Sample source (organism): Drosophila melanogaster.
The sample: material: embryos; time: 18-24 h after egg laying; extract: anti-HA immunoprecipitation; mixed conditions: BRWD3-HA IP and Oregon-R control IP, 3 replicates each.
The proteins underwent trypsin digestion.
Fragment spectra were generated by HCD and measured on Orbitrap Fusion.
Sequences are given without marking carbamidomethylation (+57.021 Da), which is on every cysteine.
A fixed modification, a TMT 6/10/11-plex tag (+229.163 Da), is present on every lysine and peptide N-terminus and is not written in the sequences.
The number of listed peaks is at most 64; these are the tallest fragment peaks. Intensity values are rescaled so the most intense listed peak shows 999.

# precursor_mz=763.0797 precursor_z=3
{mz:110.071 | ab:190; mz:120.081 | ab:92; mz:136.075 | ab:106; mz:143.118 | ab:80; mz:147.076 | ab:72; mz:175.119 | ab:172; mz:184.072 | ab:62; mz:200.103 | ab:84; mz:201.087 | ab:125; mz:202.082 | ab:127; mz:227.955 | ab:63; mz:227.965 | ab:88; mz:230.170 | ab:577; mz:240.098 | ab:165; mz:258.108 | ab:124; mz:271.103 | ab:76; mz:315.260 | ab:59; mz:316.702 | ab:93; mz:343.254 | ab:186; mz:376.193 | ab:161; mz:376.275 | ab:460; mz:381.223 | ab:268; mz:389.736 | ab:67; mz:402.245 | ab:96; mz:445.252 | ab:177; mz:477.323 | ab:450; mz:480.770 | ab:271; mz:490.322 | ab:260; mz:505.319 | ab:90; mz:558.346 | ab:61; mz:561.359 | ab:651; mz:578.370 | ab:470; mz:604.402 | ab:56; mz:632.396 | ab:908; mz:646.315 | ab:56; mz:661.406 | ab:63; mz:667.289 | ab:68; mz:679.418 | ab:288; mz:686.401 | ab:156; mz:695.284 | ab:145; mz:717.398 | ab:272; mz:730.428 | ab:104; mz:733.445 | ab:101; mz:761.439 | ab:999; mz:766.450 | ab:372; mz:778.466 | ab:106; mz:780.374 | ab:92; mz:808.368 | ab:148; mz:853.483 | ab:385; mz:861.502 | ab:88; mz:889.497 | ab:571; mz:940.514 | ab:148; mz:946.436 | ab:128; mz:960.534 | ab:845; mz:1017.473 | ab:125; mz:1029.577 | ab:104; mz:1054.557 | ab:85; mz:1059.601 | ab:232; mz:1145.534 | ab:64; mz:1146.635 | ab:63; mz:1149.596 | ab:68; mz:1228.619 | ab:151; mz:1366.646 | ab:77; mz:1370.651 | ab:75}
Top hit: LFAAEQAVSSNSSSTTTK
Assignment confidence: 99%
PTMs: only the fixed ones | Chemical formula: C92[13C]8H165N23[15N]2O35 | Share of listed intensity explained: 70% | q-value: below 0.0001 | Species: Drosophila melanogaster | Stretches of unproven order: none
Peak annotations:
761.439 → b5
632.396 → b4
960.534 → b7
561.359 → b3
230.170 → whole tag
889.497 → b6
578.370 → y3
376.275 → y1
477.323 → y2
853.483 → y6
766.450 → y5
679.418 → y4
490.322 → b2
1059.601 → b8
343.254 → b1
240.098 → int EQ-H2O
1228.619 → y10
940.514 → y7
202.082 → int SN
201.087 → int AE
258.108 → int EQ
733.445 → a5
120.081 → imm F
861.502 → a6
1054.557 → y8
200.103 → int QA
1146.635 → b9
661.406 → y4-H2O
184.072 → int SN-H2O
315.260 → a1
604.402 → a4